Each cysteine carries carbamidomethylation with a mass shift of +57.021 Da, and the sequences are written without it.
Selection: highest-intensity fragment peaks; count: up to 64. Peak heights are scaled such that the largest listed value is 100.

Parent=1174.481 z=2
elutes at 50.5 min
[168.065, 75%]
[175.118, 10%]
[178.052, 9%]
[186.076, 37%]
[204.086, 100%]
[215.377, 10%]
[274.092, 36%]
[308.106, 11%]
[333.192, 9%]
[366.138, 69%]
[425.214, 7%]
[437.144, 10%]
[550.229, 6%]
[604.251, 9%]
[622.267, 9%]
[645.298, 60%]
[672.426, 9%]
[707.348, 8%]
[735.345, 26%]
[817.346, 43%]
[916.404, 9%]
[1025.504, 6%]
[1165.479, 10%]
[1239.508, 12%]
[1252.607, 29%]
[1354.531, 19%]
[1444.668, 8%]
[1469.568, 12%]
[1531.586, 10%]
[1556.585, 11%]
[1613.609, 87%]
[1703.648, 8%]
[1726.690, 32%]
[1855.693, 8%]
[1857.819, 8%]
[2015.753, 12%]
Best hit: GKFCEIGSDDCYVGDGYSYR (99%)
Formula: C100H142N26O36S2
Calculated mass: 2346.9521 Da
Species: Homo sapiens
Stretches of unproven order: G1-F3, C4-E5, C11-Y12, G14-D15, G16-Y17, S18-Y19
Labelled peaks:
[168.065, 75%] none
[175.118, 10%] y1
[178.052, 9%] none
[186.076, 37%] none
[204.086, 100%] none
[215.377, 10%] none
[274.092, 36%] none
[308.106, 11%] int(FC)
[333.192, 9%] b3
[366.138, 69%] none
[425.214, 7%] y3
[437.144, 10%] int(FCE)
[550.229, 6%] int(FCEI)
[604.251, 9%] b5-H2O
[622.267, 9%] b5
[645.298, 60%] y5
[672.426, 9%] none
[707.348, 8%] a6
[735.345, 26%] b6
[817.346, 43%] y7
[916.404, 9%] y8
[1025.504, 6%] none
[1165.479, 10%] parent-H2O++
[1239.508, 12%] y10
[1252.607, 29%] none
[1354.531, 19%] y11
[1444.668, 8%] none
[1469.568, 12%] y12
[1531.586, 10%] none
[1556.585, 11%] y13
[1613.609, 87%] y14
[1703.648, 8%] b15
[1726.690, 32%] y15
[1855.693, 8%] none
[1857.819, 8%] none
[2015.753, 12%] y17

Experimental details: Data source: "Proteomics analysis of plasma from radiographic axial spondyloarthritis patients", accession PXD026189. Material from Homo sapiens was analysed. Plasma depleted of six abundant proteins (Hu6 affinity cartridge), short SDS-PAGE migration, single band excised, trypsin digestion, label-free LC-MS/MS on Q Exactive HF. Experimental condition: material: depleted plasma; treatment: adalimumab; clinical group: axial spondyloarthritis, responder. The sample was digested using trypsin. The data come from Q Exactive HF.